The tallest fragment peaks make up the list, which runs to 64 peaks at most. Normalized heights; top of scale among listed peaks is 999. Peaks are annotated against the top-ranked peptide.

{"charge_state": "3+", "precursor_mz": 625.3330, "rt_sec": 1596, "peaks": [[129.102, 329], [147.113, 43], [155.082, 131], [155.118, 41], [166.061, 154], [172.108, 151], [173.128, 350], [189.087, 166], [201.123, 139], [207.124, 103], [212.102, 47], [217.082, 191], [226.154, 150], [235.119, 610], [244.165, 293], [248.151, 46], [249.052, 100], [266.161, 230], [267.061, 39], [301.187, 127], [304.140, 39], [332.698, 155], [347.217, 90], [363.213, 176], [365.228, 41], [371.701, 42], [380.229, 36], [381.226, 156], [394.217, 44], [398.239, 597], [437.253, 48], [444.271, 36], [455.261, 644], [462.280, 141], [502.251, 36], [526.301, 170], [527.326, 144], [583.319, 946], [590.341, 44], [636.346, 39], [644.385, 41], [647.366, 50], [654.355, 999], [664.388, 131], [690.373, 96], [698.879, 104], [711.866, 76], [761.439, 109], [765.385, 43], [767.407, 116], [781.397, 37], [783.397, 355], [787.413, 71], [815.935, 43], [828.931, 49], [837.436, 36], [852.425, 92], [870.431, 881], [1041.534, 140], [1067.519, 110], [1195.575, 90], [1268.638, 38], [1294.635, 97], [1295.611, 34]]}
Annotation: y8 654.36; y7 583.32; y10 870.43; y5 455.26; int. PH 235.12; y4 398.24; y9 783.40; a2 173.13; y1-H2O 129.10; y2 244.17; int. HK 266.16; int. SE 217.08; int. PHK 363.21; y6 526.30; int. SE-CO 189.09; y2-H2O 226.15; int. PHKV 462.28; b2 201.12; int. GP 155.08; y3 301.19; int. PH-CO 207.12; y14-NH3 1294.64; y10-H2O 852.43; y13-NH3 1195.58; y15-NH3^2 711.87; b16^2 787.41; y17-NH3^2 828.93; int. GPG 212.10; y1 147.11; y9-H2O 765.39; int. HKV 365.23; b6-H2O 644.39; y4-H2O 380.23; y17^2 837.44
Peptide call: LSPHKVQ[Deamidated]GRSEAGAGPGPK, probability 0.50 / LSPHKVQGR[Deamidated]SEAGAGPGPK, probability 0.45
Organism: Homo sapiens
Precursor neutral mass: 1872.977 Da

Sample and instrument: This sample is of Homo sapiens origin. Sample conditions: material: colon mucosa biopsy; clinical group: rheumatoid arthritis, gastrointestinal healthy; method: label-free LC-MS/MS, Q Exactive Plus, positive DDA. The protease used was trypsin. Acquired with HCD fragmentation.